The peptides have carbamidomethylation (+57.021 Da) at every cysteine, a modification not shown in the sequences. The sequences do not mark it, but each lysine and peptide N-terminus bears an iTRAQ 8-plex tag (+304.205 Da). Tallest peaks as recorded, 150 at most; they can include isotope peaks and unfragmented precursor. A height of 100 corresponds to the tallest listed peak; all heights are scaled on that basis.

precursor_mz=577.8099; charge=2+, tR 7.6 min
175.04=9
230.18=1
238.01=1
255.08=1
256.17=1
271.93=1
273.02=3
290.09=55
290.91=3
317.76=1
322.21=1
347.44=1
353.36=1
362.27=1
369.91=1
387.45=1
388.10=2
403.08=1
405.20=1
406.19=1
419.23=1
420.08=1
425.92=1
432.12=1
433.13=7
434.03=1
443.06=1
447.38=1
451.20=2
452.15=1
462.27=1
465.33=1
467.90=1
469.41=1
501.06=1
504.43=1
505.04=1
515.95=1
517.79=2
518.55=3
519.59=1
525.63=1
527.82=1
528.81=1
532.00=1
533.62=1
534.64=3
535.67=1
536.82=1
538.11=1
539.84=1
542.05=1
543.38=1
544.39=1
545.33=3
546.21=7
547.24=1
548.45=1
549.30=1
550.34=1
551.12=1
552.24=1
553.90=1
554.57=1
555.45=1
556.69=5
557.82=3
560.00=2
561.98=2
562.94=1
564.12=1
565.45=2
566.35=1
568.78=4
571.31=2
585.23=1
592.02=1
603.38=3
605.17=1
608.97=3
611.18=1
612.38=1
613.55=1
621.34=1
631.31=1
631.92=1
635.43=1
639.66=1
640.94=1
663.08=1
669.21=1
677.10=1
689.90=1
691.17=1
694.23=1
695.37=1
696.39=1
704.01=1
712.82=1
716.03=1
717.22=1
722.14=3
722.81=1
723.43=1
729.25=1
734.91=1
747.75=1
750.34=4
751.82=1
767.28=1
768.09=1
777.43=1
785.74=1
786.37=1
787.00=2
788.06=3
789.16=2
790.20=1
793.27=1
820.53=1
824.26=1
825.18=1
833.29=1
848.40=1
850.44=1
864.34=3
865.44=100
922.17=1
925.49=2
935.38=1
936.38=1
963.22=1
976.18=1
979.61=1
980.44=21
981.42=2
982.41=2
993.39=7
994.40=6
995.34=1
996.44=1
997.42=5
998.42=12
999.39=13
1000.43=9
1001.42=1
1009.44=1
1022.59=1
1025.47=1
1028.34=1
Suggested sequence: QLGFDDR [confident, 99%]
Modifications: only the fixed ones | Theoretical neutral mass: 1153.6034 Da | Organism: Saccharomyces cerevisiae | Measured neutral mass: 1153.605 Da | Order not fixed by the main ion series: none
Assigned peaks: 175.04 = y1; 273.02 = y2-NH3; 290.09 = y2; 433.13 = b1; 434.03 = b1+i; 546.21 = b2; 547.24 = b2+i; 568.78 = precursor-H2O^2; 603.38 = b3; 722.14 = y6; 750.34 = b4; 865.44 = b5; 980.44 = b6; 981.42 = b6+i

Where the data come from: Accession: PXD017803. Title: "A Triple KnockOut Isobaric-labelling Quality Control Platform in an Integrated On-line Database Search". Sample from Saccharomyces cerevisiae. The study presents a quality control platform for isobaric-tag (TMTpro) quantification built on a Triple Knock-Out yeast digest standard, in which knockout channels reveal ratio compression from ion interference. Labelled standard digests are acquired with different acquisition methods to compare interference and instrument performance. Proteolysis: trypsin. Fragmented using CID. Low-resolution MS/MS; allow 0.5 m/z on fragment masses.